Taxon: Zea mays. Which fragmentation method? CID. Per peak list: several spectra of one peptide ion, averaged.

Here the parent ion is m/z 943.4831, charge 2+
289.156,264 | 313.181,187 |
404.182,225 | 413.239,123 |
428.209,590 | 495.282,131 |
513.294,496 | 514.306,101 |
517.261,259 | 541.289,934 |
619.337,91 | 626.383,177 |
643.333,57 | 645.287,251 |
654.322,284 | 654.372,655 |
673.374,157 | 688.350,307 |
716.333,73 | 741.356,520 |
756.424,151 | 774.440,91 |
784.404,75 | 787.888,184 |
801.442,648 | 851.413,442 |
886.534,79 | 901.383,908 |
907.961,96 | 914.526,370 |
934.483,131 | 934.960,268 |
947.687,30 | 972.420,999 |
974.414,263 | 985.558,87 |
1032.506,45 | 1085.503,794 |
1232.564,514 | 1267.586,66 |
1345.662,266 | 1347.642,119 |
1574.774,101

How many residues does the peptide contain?
The peptide is 16 residues long.

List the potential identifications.
AIQDILFLAC[Carbamidomethyl]SHLDNR
Reliability: secure

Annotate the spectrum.
289.156 (y2), 313.181 (b3), 404.182 (y3), 428.209 (b4), 513.294 (a5), 514.306 (a5 isotope), 517.261 (y4), 541.289 (b5), 626.383 (a6), 654.322 (y5), 654.372 (b6), 741.356 (y6), 784.404 (b7-17), 801.442 (b7), 851.413 (y14^2), 886.534 (a8), 901.383 (y7), 907.961 (y15^2), 914.526 (b8), 934.960 (p-17^2), 972.420 (y8), 985.558 (b9), 1085.503 (y9), 1232.564 (y10), 1345.662 (y11)

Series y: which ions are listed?
y2, y3, y4, y5, y6, y7, y8, y9, y10, y11, y14 and y15.